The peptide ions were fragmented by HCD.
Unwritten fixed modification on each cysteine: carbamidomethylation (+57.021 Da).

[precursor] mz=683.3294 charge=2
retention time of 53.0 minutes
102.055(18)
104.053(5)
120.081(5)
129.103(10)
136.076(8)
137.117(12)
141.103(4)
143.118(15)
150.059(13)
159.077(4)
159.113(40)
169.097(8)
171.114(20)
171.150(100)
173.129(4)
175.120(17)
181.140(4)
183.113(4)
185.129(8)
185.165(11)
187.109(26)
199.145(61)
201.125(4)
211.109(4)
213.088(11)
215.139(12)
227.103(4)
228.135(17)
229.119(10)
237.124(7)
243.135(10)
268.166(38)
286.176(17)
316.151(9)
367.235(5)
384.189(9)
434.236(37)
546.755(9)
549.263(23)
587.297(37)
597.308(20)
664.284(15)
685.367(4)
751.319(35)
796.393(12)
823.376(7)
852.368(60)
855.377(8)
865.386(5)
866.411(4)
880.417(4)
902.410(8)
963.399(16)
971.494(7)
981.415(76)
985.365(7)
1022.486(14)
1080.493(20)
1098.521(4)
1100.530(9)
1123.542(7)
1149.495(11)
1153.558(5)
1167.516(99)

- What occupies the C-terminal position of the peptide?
  Arginine [R].

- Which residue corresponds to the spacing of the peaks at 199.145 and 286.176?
  It works out to 87.031, which fits serine (S) (residue mass 87.032).

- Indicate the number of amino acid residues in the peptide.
  A total of 13 residues.

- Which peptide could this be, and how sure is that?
    VVSVETSDDGTTR [99%]

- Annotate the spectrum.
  {"102.06": "Imm-E", "159.08": "internal-GT", "159.11": "internal-VS-CO", "169.10": "internal-VS-H2O", "171.15": "a2", "175.12": "y1", "187.11": "internal-VS", "199.15": "b2", "201.13": "internal-VE-CO", "211.11": "internal-VE-H2O", "229.12": "internal-VE", "268.17": "b3-H2O", "286.18": "b3", "316.15": "internal-SVE", "367.24": "b4-H2O", "434.24": "y4", "549.26": "y5", "664.28": "y6", "751.32": "y7", "852.37": "y8", "963.40": "y9-H2O", "981.42": "y9", "1080.49": "y10", "1149.50": "y11-H2O", "1167.52": "y11"}

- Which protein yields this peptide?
  Catenin delta-1 (CTNND1, O60716), residues 123 to 135.